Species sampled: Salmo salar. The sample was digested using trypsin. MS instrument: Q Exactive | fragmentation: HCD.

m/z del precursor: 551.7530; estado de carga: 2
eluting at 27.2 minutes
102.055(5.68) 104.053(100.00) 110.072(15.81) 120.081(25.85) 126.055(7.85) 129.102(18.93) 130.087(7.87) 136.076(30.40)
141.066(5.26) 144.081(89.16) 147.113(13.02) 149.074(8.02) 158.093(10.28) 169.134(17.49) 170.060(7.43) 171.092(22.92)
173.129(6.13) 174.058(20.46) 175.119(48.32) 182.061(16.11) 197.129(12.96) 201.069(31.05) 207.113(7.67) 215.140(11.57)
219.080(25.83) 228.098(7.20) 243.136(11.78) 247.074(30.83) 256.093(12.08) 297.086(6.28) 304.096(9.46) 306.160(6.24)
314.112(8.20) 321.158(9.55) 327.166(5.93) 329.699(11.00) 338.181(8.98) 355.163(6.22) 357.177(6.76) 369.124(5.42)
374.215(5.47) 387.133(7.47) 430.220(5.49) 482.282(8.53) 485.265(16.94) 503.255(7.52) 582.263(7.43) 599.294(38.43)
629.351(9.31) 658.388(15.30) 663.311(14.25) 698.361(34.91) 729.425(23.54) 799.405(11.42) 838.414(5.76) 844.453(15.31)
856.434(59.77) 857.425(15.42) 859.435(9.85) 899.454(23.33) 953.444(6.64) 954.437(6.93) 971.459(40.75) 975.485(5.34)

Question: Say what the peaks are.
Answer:
175.12  y1+
338.18  y2+
599.29  y4+
698.36  y5+
799.41  y6+
856.43  y7+
971.46  y8+
247.07  b2+
304.10  b3+
158.09  y1-NH3+
321.16  y2-NH3+
582.26  y4-NH3+
838.41  y7-H2O+
953.44  y8-H2O+
954.44  y8-NH3+
387.13  b4-H2O+
219.08  a2+
104.05  Imm-M
120.08  Imm-F
136.08  Imm-Y

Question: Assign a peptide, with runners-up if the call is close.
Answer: MDGTVNFYR
Match confidence: confident

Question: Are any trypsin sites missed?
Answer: Missed sites: 0.

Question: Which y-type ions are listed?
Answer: y1, y2, y4, y5, y6, y7 and y8.

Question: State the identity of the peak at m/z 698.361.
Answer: mz=698.361; ion=y5+; description=the last 5 residues (VNFYR), charge 1+

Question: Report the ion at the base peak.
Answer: The signal at m/z 104.053 is annotated Imm-M: the immonium ion of methionine.